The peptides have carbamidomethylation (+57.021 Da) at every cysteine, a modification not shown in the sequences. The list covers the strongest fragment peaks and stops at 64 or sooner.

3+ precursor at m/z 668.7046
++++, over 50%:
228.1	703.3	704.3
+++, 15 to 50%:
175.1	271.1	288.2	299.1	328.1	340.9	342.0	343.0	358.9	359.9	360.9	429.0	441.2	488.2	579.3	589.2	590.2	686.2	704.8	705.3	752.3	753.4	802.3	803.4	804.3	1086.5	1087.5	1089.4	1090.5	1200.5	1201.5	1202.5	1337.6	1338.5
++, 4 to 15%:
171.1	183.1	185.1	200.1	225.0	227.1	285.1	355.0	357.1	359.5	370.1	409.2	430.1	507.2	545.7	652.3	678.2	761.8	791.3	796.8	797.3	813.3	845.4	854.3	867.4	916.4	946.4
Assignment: LGQLALAHNGNLVNTAELR
Est. probability: 99%
Mods: none; Formula: C86H146N28O27; Theoretical neutral mass: 2003.0912 Da; Error: +0.4 ppm; Cleavages seen: 16 of 18; Protein match: Amidophosphoribosyltransferase (purF, Q10YB6); Observed mass: 2003.092 Da
Assigned peaks: b2 at 171.1; y1 at 175.1; a3 or y2-NH3 at 271.1; y2 at 288.2; b3 at 299.1; y4 at 488.2; b11²⁺ at 545.7; b6-NH3 at 579.3; y5 at 589.2; y5+i at 590.2; y6-NH3 at 686.2; y6 at 703.3; y6+i at 704.3; y13²⁺ at 704.8; y14-H2O²⁺ at 752.3; y14²⁺ at 761.8; y15²⁺ at 797.3; y7 at 802.3; y7+i at 803.4; y18²⁺ at 946.4; y10 at 1086.5; b11 at 1089.4; y11 at 1200.5; y11+i at 1201.5; y12 at 1337.6; y12+i at 1338.5

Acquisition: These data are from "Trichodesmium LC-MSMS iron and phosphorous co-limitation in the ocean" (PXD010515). Sample species: Trichodesmium erythraeum IMS101. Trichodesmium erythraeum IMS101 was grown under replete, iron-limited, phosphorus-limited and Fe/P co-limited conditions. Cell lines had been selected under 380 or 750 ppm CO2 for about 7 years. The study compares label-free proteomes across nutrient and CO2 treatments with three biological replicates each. Conditions of this sample: strain: IMS101. Proteins were subjected to digestion with trypsin. The spectra were recorded on Orbitrap Fusion. Fragment masses are of low resolution, good to about 0.5 m/z.